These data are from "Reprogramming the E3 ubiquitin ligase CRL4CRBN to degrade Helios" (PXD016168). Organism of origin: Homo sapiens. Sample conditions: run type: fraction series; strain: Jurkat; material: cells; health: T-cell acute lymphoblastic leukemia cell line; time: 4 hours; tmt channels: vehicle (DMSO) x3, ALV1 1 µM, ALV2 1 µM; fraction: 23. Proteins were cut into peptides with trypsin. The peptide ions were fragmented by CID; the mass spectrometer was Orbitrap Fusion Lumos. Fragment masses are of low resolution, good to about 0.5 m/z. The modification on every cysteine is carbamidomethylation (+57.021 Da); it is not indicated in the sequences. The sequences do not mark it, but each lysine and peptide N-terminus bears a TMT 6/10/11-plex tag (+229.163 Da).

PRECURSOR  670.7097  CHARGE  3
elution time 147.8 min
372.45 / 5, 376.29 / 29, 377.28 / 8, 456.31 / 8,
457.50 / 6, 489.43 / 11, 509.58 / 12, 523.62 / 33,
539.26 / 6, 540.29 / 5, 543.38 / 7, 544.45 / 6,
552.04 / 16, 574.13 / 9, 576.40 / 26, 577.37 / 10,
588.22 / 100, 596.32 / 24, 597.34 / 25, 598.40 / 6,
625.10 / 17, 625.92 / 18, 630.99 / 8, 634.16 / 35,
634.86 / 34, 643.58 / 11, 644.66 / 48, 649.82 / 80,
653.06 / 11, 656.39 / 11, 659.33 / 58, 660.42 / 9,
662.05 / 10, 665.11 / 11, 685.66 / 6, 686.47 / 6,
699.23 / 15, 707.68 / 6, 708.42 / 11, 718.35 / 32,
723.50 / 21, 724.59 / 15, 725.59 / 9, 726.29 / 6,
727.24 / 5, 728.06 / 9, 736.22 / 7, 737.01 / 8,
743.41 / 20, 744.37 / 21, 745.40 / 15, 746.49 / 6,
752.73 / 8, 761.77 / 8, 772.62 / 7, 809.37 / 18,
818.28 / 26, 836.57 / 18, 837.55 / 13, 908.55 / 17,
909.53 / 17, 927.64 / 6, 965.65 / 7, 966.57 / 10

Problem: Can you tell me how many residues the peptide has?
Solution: Length: 13 residues.

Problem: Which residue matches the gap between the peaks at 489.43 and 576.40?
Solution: The observed gap, 86.97, agrees with the residue mass of serine (S), 87.03.

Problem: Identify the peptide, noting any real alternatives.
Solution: FVSTPFHEIM(+15.99)SLK
P(correct): 99%

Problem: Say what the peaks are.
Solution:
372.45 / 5 [?], 376.29 / 29 [y1+], 377.28 / 8 [b1+], 456.31 / 8 [?],
457.50 / 6 [?], 489.43 / 11 [y2+], 509.58 / 12 [?], 523.62 / 33 [b7++],
539.26 / 6 [?], 540.29 / 5 [?], 543.38 / 7 [?], 544.45 / 6 [?],
552.04 / 16 [y7++], 574.13 / 9 [?], 576.40 / 26 [y3+], 577.37 / 10 [y3+ isotope],
588.22 / 100 [b8++], 596.32 / 24 [?], 597.34 / 25 [?], 598.40 / 6 [?],
625.10 / 17 [?], 625.92 / 18 [?], 630.99 / 8 [?], 634.16 / 35 [?],
634.86 / 34 [?], 643.58 / 11 [?], 644.66 / 48 [b9++], 649.82 / 80 [?],
653.06 / 11 [?], 656.39 / 11 [?], 659.33 / 58 [?], 660.42 / 9 [?],
662.05 / 10 [?], 665.11 / 11 [?], 685.66 / 6 [?], 686.47 / 6 [?],
699.23 / 15 [?], 707.68 / 6 [?], 708.42 / 11 [?], 718.35 / 32 [b10++],
723.50 / 21 [y4+], 724.59 / 15 [?], 725.59 / 9 [?], 726.29 / 6 [?],
727.24 / 5 [?], 728.06 / 9 [?], 736.22 / 7 [?], 737.01 / 8 [?],
743.41 / 20 [b5-H2O+], 744.37 / 21 [?], 745.40 / 15 [?], 746.49 / 6 [?],
752.73 / 8 [?], 761.77 / 8 [b11++], 772.62 / 7 [?], 809.37 / 18 [?],
818.28 / 26 [b12++], 836.57 / 18 [y5+], 837.55 / 13 [?], 908.55 / 17 [b6+],
909.53 / 17 [?], 927.64 / 6 [?], 965.65 / 7 [y6+], 966.57 / 10 [?]

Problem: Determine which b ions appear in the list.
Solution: b1, b6, b7, b8, b9, b10, b11 and b12.

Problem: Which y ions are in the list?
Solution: y1, y2, y3, y4, y5, y6 and y7.